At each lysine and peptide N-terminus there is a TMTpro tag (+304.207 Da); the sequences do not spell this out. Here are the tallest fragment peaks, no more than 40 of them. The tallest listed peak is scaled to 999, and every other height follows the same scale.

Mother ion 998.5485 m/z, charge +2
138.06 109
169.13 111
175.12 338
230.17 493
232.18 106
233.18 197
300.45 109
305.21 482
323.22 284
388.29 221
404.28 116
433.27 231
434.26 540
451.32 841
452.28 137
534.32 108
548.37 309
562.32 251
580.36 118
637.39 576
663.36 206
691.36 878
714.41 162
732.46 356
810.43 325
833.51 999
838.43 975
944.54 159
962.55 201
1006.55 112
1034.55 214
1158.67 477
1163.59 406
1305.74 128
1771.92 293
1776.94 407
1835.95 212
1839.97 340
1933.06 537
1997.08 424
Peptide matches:
  EQEFPVEPVGEK	99%
Modified residues: only the fixed ones | Formula: C78[13C]14H144N16[15N]4O28 | Calculated mass: 1995.0810 Da | Backbone bonds with an ion: 9 of 11 | Organism: Homo sapiens | Residues whose order the peaks leave open: P5-V6, P8-V9
Matched peaks:
138.06 109 (?)
169.13 111 (?)
175.12 338 (?)
230.17 493 (?)
232.18 106 (?)
233.18 197 (?)
300.45 109 (?)
305.21 482 (cleaved tag)
323.22 284 (?)
388.29 221 (?)
404.28 116 (?)
433.27 231 (?)
434.26 540 (b1)
451.32 841 (y1)
452.28 137 (?)
534.32 108 (a2)
548.37 309 (?)
562.32 251 (b2)
580.36 118 (y2)
637.39 576 (y3)
663.36 206 (a3)
691.36 878 (b3)
714.41 162 (?)
732.46 356 (?)
810.43 325 (a4)
833.51 999 (y5)
838.43 975 (b4)
944.54 159 (y6-H2O)
962.55 201 (y6)
1006.55 112 (a6)
1034.55 214 (b6)
1158.67 477 (y8)
1163.59 406 (b7)
1305.74 128 (y9)
1771.92 293 (?)
1776.94 407 (?)
1835.95 212 (?)
1839.97 340 (?)
1933.06 537 (?)
1997.08 424 (?)

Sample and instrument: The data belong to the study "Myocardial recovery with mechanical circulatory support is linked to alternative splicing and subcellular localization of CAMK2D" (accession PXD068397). The sample was taken from Homo sapiens. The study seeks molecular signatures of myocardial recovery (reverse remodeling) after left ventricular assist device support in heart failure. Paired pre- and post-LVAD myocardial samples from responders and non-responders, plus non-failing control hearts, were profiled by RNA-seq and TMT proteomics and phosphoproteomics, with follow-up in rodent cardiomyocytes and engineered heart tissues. The protease used was trypsin. What were the spectra measured on? Q Exactive HF-X. The peak lists were processed by MaxQuant, which moves fragments of known charge to their 1+ m/z.